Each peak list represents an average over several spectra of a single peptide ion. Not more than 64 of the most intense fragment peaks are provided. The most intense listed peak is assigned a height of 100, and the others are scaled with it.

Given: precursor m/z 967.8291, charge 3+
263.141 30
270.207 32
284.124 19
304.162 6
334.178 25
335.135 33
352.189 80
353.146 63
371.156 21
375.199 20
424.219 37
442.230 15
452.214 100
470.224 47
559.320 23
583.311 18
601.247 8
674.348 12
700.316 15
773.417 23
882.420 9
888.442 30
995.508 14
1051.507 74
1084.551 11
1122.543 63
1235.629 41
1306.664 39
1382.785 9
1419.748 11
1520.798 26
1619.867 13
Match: Q(pyro)ATSVIN(deam)GIEADVVTLALAYDVDAIAER, probability 0.99
Modifications: cyclisation to pyroglutamate on Q1 and deamidation on N7; Theoretical neutral mass: 2900.4655 Da; From protein: Sulfate-binding protein (sbp, P0AG78); Species: Escherichia coli; Residues the ladder does not order: Q1-T3, N7-V13, A24-I25, E27-R28
Interpreted peaks: 284.124 is b3 | 304.162 is y2 | 353.146 is b4-18 | 371.156 is b4 | 375.199 is y3 | 442.230 is a5 | 452.214 is b5-18 | 470.224 is b5 | 559.320 is y5 | 583.311 is b6 | 674.348 is y6 | 773.417 is y7 | 888.442 is y8 | 1051.507 is y9 | 1122.543 is y10 | 1235.629 is y11 | 1306.664 is y12 | 1419.748 is y13 | 1520.798 is y14 | 1619.867 is y15

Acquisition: The sample derives from Escherichia coli. Dissociation method: HCD.